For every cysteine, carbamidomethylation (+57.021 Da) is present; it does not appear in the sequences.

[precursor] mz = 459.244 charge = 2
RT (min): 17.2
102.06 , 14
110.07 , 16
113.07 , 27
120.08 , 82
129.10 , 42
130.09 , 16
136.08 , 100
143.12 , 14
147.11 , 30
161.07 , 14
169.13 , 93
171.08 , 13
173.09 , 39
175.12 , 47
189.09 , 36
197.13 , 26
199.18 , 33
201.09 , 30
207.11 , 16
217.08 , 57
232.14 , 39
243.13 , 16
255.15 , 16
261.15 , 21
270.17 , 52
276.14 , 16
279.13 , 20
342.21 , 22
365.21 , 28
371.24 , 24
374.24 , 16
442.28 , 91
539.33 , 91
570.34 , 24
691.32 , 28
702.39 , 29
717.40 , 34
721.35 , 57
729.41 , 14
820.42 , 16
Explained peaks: 147.11 = y1+ +K, 261.15 = y3+ +GG, 374.24 = y4+ +L, 721.35 = y7+ +SME, 820.42 = y8+ +V, 197.13 = b2+ +PV, 129.10 = y1-H2O+, 130.09 = y1-NH3+, 169.13 = a2+, 102.06 = Imm-E
Putative peptide: PVSMELGGK
ID confidence: very strong, 99%
Close rivals: none close
Chemical formula: C39H68N10O13S
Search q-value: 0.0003
Protein: Aminoaldehyde dehydrogenase ALDH10A8, chloroplastic (ALDH10A8, Q9S795)
Position in protein: 256-264
Species: Arabidopsis thaliana
Order not shown by the fragments: S3-E5

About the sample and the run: Taxonomy: Arabidopsis thaliana. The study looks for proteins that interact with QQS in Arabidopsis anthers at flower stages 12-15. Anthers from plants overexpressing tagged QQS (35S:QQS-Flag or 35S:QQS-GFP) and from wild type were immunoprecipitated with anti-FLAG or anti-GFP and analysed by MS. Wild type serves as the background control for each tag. Conditions of this sample: material: anthers; time: flower stage 12-15; genotype: wild type; extract: anti-FLAG immunoprecipitation. Protein digestion was performed with trypsin. The peptide ions were fragmented by HCD; the mass spectrometer was LTQ.